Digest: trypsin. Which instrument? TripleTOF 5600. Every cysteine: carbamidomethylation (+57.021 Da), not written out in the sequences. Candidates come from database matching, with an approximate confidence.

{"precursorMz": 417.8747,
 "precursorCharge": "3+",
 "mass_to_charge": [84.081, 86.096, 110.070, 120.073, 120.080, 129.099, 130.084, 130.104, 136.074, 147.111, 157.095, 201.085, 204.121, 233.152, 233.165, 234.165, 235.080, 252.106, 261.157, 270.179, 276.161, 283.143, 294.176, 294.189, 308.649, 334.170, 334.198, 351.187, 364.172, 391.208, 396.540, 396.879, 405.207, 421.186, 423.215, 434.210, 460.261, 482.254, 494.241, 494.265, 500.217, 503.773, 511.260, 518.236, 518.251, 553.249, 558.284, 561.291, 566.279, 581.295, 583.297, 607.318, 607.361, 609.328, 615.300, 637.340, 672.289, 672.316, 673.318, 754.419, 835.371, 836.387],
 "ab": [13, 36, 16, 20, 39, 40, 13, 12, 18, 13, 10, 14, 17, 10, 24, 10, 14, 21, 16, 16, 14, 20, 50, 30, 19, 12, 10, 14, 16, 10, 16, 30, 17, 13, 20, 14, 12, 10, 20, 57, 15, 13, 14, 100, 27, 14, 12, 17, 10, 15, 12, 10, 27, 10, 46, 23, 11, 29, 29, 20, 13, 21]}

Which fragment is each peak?
y1 +K 147.111, y3 +CG 364.172, y4 +G 421.186, y5 +P 518.236, y6 +P 615.300, y7 +G 672.316, y8 +Y 835.371, b2 +GV 157.095, b3 +L 270.179, b6 +FYG 637.340, y1-NH3 130.084, immonium K-NH3 84.081, immonium L/I 86.096, immonium F 120.080, immonium Y 136.074

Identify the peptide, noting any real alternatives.
GVLFYGPPGCGK - 99%

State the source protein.
Transitional endoplasmic reticulum ATPase (VCP, P55072), residues 513 to 524.